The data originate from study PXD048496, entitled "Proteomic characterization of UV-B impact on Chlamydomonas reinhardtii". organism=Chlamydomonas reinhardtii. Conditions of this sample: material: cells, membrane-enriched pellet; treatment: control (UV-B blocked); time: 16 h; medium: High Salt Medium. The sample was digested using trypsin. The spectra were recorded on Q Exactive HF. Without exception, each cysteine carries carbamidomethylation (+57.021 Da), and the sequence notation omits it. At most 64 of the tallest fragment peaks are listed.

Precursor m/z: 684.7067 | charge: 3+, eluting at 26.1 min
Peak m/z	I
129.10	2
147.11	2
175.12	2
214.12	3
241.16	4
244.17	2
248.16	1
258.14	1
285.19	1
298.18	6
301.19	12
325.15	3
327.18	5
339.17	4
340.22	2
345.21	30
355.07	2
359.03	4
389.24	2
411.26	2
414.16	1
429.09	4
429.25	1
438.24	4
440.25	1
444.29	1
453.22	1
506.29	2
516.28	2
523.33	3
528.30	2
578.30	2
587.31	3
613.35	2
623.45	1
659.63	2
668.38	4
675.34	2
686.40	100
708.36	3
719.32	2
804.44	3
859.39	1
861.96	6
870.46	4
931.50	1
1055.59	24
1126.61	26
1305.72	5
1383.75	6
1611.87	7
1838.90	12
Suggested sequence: AAAVQEVGTVAGASTRPELPK, probability 0.90
Modifications: none | Chemical formula: C88H150N26O30 | Theoretical neutral mass: 2051.1011 Da | Error: -1.4 ppm | Matched intensity: 28% | Cleavages seen: 9 of 20 | Protein: valine--tRNA ligase (CHLRE_07g350500v5, A0A2K3DL88) | Species: Chlamydomonas reinhardtii | Neutral mass: 2051.098 Da
Ion assignments:
| m/z | ion |
|---|---|
| 129.10 | y1-H2O |
| 147.11 | y1 |
| 214.12 | b3 |
| 244.17 | y2 |
| 258.14 | internal VGT |
| 340.22 | y3-NH3 |
| 528.30 | y10++ |
| 613.35 | y12++ |
| 708.36 | b8-H2O |
| 861.96 | y17-NH3++ |
| 870.46 | y17++ |
| 1055.59 | y10 |
| 1126.61 | y11 |
| 1383.75 | y14 |
| 1611.87 | y16 |